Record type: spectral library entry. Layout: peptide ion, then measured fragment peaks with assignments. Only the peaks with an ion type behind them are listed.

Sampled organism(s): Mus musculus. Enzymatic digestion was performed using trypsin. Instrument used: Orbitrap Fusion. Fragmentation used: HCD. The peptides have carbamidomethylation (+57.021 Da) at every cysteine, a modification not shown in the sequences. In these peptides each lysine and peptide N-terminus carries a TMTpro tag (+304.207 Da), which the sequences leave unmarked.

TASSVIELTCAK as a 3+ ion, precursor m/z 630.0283
102.055/65 <E immonium>;
215.139/100 <internal-LT>;
225.123/45 <internal-IE-H2O>;
243.134/159 <internal-IE>;
305.215/144 <whole tag>;
341.698/90 <y_3(2+)>;
406.263/88 <b_1>;
451.321/629 <y_1>;
477.300/56 <b_2>;
522.359/490 <y_2>;
564.331/77 <b_3>;
623.369/46 <a_4>;
633.354/311 <b_4-H2O>;
651.365/532 <b_4>;
682.389/385 <y_3>;
722.439/103 <a_5>;
732.423/177 <b_5-H2O>;
750.433/1000 <b_5>;
783.437/261 <y_4>;
863.518/263 <b_6>;
896.521/61 <y_5>;
992.560/364 <b_7>
Confidence in the match: 99%

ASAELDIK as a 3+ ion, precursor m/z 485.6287
102.055/106 <E immonium>;
201.087/19 <internal-AE>;
201.124/156 <internal-LD-CO>;
229.119/91 <internal-LD>;
282.707/18 <y_2(2+)>;
305.215/75 <whole tag>;
348.258/41 <a_1>;
376.253/184 <b_1>;
434.294/14 <y_1-NH3>;
435.291/22 <a_2>;
445.274/95 <b_2-H2O>;
451.321/1000 <y_1>;
463.285/238 <b_2>;
506.327/93 <a_3>;
516.312/64 <b_3-H2O>;
534.323/415 <b_3>;
564.406/261 <y_2>;
635.370/135 <a_4>;
645.356/15 <b_4-H2O>;
661.425/27 <y_3-H2O>;
663.365/879 <b_4>;
679.433/182 <y_3>;
776.449/49 <b_5>;
792.517/27 <y_4>;
873.465/17 <b_6-H2O>;
891.476/323 <b_6>
Confidence in the match: 99%